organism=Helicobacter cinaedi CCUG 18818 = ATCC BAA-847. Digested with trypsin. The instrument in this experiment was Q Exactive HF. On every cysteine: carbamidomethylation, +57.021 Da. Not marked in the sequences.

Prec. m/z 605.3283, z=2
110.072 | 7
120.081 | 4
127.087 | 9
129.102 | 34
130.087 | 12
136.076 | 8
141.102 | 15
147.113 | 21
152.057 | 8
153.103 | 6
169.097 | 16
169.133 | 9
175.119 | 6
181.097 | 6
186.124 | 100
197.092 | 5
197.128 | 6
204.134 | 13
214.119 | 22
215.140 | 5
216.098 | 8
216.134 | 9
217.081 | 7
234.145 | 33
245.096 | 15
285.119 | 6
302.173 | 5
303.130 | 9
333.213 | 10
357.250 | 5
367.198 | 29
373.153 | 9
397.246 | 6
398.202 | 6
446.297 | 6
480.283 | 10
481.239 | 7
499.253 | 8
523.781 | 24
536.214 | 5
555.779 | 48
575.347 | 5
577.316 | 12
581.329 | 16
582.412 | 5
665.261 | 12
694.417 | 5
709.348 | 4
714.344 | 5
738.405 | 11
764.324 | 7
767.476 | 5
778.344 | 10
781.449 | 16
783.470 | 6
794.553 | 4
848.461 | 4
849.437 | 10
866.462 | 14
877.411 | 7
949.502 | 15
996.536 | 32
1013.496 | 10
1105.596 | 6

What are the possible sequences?
- NVSQSITIYGK | very strong, 99%

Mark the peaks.
y1-H2O at 129.10; y1-NH3 at 130.09; Y immonium at 136.08; y1 at 147.11; a2 at 186.12; b2-NH3 at 197.09; y2 at 204.13; b2 at 214.12; internal-SQS-H2O at 285.12; internal-SIT at 302.17; internal-SQS at 303.13; y3 at 367.20; y4 at 480.28; y5 at 581.33; y6 at 694.42; y7 at 781.45; y9 at 996.54
Likely co-fragmented peptide: VPM(+15.99)QYEIVSK, 2+, precursor 605.31. Ions: b2 at 197.13; y2 at 234.15; y3 at 333.21; y4 at 446.30; y6 at 738.41; b6 at 764.32; y7 at 866.46; b7 at 877.41; y8 at 1013.50